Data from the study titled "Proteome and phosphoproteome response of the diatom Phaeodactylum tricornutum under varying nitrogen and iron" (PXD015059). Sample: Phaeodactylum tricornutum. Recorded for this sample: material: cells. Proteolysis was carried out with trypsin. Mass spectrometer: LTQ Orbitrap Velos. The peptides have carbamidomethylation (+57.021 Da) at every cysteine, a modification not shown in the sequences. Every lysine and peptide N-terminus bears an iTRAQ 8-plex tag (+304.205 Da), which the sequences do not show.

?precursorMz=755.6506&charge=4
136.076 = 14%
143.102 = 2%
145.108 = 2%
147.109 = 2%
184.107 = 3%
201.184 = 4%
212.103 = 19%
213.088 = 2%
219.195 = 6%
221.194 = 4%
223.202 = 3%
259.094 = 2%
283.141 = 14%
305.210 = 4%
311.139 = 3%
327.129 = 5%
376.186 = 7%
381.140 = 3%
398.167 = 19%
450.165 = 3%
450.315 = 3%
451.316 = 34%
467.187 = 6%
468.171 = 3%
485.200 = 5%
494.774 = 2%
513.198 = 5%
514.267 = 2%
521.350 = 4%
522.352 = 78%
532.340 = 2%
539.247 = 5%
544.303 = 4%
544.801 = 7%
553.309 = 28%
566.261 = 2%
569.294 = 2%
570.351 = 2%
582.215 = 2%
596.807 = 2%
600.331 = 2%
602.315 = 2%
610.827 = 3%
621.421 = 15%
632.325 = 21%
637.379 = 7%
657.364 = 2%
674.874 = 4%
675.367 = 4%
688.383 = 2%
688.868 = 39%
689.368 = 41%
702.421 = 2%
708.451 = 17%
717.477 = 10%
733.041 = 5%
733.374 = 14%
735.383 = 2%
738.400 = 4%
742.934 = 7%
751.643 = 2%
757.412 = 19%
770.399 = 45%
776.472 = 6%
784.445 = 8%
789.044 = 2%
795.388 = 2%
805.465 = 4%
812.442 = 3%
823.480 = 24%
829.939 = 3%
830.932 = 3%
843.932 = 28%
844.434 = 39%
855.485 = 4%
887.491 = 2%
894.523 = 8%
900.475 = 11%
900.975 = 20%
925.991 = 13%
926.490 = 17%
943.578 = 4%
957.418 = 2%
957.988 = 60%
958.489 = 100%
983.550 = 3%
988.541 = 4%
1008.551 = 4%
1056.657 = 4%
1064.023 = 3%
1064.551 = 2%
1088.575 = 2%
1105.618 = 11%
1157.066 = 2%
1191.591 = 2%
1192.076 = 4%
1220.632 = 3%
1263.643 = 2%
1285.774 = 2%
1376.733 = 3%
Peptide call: RAPFPDM(ox)GAIYFLDPNADSVAK, 0.99
Formula: C123[13C]14H211N33[15N]2O39S | Calculated mass: 3018.5735 Da | Precursor error: -0.1 ppm | Bond coverage: 16 of 21 | From protein: Uncharacterized protein (PTTT1_LOCUS38925, A0A8J9SSS8) | Position in protein: 39-60 | Species: Phaeodactylum tricornutum
Assigned peaks: b14^2 M+1 (958.489), y2 (522.352), b14^2 (957.988), b11^2 (770.399), b10^2 M+1 (689.368), b12^2 M+1 (844.434), b10^2 (688.868), y1 (451.316), y8^2 (553.309), b12^2 (843.932), y5 (823.480), b9^2 (632.325), b13^2 M+1 (900.975), internal DPNA (398.167), internal PN (212.103), y4 (708.451), y3 (621.421), internal PNA (283.141), imm Y (136.076), b13^2 (900.475), y8 (1105.618), y6 (894.523), y8-NH3^2 (544.801), internal FLD (376.186), b4 (776.472), internal DPN (327.129), internal YFLD (539.247), internal PNADS (485.200), y7 (1008.551), intact tag (305.210), y8-H2O^2 (544.303), y5-H2O (805.465), b6 (988.541), internal YF (311.139), internal PN-CO (184.107), y9^2 (610.827), y9 (1220.632), b10 (1376.733), y9-NH3^2 (602.315), y8-NH3 (1088.575), b6^2 (494.774), b8^2 (596.807), b9 (1263.643), internal PD (213.088)